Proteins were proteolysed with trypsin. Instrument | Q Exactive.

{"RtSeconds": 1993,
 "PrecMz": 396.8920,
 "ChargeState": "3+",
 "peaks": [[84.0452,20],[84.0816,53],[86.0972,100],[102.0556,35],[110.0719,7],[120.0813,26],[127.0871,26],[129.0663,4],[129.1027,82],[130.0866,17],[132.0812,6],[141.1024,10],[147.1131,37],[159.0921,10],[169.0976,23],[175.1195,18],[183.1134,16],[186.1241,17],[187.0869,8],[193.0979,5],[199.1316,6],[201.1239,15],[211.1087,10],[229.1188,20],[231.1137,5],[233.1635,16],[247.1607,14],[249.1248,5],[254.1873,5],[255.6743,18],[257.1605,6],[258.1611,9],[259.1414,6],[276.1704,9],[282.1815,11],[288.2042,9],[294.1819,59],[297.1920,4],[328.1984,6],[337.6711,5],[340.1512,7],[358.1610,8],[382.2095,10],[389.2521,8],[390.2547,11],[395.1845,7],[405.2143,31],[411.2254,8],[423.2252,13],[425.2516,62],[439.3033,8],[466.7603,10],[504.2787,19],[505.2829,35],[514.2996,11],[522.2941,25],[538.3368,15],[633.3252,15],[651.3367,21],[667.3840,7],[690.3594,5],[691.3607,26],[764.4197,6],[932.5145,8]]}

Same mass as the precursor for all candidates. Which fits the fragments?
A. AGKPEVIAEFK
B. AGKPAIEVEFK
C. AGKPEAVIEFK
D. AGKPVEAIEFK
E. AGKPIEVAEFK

The peptide is AGKPAIEVEFK (B). b and y ions matched in the spectrum: 7 for A, 13 for B, 7 for C, 7 for D and 7 for E.

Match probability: 0.99
Ion assignments: 84.05 imm. E-H2O; 84.08 imm. K-NH3; 86.10 imm. L/I; 102.06 imm. E; 120.08 imm. F; 129.07 b2; 129.10 y1-H2O; 130.09 y1-NH3; 147.11 y1; 169.10 b4-NH3++; 186.12 internal-GK; 201.12 internal-EV-CO; 211.11 internal-EV-H2O; 229.12 internal-EV; 257.16 b3; 276.17 y2-H2O; 282.18 internal-PAI; 294.18 y2; 297.19 internal-KPA; 340.15 internal-EVE-H2O; 358.16 internal-EVE; 405.21 y3-H2O; 411.23 internal-PAIE; 423.23 y3; 425.25 b5; 466.76 y8++; 504.28 y4-H2O; 522.29 y4; 538.34 b6; 633.33 y5-H2O; 651.34 y5; 667.38 b7; 764.42 y6; 932.51 y8